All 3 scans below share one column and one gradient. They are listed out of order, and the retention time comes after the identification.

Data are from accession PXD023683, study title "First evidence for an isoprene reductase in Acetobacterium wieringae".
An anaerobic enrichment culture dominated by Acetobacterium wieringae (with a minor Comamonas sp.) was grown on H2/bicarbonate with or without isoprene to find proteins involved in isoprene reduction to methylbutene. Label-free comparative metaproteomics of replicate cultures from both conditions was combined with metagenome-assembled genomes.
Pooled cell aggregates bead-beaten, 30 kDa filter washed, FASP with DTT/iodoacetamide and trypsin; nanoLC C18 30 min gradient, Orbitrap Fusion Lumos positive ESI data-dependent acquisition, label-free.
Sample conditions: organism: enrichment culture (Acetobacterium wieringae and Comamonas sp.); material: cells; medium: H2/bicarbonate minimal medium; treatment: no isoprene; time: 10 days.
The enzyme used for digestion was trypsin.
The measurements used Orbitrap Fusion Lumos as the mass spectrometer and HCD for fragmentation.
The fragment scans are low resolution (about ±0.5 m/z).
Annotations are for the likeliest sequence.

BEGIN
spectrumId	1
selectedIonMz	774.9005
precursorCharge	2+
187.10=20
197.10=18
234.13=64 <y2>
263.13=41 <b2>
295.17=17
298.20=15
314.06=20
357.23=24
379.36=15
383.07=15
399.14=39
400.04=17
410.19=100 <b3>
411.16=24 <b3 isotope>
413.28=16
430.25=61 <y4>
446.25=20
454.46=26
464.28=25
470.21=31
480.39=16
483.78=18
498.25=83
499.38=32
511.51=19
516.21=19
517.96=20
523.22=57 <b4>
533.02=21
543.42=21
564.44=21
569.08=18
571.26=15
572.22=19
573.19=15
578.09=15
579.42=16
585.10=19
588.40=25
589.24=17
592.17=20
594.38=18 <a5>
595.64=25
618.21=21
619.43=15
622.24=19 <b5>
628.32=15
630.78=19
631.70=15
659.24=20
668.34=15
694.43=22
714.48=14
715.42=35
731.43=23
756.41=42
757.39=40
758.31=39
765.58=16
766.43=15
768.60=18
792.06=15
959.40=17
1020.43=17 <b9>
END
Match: DFFLVPTAEVPVTN (almost certain)
RT (min): 43.7

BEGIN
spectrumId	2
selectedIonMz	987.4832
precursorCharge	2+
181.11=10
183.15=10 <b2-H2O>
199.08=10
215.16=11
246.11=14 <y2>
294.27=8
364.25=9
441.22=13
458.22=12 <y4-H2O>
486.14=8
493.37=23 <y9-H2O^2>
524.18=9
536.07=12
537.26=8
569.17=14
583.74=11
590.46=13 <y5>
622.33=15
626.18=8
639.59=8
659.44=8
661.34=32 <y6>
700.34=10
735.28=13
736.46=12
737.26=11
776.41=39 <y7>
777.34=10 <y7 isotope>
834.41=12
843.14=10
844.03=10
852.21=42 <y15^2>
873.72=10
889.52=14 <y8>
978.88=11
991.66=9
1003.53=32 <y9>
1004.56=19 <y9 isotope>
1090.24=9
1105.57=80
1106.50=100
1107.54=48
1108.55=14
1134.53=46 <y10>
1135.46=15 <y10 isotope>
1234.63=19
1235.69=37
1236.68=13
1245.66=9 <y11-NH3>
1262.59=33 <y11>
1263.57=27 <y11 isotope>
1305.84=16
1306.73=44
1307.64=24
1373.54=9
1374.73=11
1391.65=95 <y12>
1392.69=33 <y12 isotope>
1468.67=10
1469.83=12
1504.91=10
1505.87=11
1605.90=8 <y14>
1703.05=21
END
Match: VTAPTIEQMNIDANTEAR (almost certain)
RT (min): 32.9

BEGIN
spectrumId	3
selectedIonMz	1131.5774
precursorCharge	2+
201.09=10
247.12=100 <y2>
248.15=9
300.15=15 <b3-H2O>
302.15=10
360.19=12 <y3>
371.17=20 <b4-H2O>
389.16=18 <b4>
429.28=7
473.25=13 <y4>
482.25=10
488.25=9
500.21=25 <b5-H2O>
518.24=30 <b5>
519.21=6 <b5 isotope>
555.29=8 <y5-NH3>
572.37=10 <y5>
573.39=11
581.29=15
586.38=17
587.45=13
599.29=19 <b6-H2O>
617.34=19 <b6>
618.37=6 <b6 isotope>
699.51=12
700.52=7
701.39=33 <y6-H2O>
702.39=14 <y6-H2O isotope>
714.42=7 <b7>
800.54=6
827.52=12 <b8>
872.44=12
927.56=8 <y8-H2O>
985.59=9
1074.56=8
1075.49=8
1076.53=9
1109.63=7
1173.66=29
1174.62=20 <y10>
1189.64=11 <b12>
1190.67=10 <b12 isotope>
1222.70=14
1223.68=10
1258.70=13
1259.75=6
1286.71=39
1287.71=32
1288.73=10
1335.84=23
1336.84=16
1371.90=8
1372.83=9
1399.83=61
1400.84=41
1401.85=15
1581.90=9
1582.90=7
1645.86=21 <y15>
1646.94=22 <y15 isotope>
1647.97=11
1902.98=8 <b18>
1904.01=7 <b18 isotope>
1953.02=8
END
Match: ESTAEVPLGFGTKPEM(ox)VIIPM (almost certain)
RT (min): 40.9